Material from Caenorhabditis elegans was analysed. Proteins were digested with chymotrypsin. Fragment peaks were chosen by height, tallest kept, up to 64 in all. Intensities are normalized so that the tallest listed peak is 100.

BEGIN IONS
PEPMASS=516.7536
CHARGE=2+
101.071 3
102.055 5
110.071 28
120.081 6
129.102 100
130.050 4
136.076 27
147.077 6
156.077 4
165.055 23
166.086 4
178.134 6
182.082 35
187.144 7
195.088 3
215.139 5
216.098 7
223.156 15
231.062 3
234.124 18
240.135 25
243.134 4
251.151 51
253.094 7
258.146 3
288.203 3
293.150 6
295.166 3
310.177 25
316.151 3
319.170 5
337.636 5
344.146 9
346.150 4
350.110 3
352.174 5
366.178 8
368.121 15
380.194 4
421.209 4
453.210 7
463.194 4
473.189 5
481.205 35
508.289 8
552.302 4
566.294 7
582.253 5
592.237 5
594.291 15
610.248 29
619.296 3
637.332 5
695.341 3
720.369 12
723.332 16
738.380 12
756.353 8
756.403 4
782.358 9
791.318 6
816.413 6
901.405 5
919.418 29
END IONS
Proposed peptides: {"LHDDLEKY": 0.99}
Mods: none; Explained intensity: 56%; Cleavages seen: 7 of 7; From protein: Nuclear cap-binding protein subunit 1 (ncbp-1, O01763); Neutral mass: 1031.493 Da; Order taken from the database: none
Ion assignments: {"102.055": "E immonium", "110.071": "H immonium", "136.076": "Y immonium", "182.082": "y1", "215.139": "internal LE-28", "223.156": "a2", "231.062": "internal DD", "240.135": "internal EK-18", "243.134": "internal LE", "251.151": "b2", "253.094": "internal HD", "258.146": "internal EK", "293.150": "y2-17", "310.177": "y2", "344.146": "internal DDL", "366.178": "b3", "368.121": "internal HDD", "421.209": "y3-18", "453.210": "a4", "463.194": "b4-18", "473.189": "internal DDLE", "481.205": "b4", "552.302": "y4", "566.294": "a5", "594.291": "b5", "695.341": "a6", "723.332": "b6", "782.358": "y6", "901.405": "y7-18", "919.418": "y7"}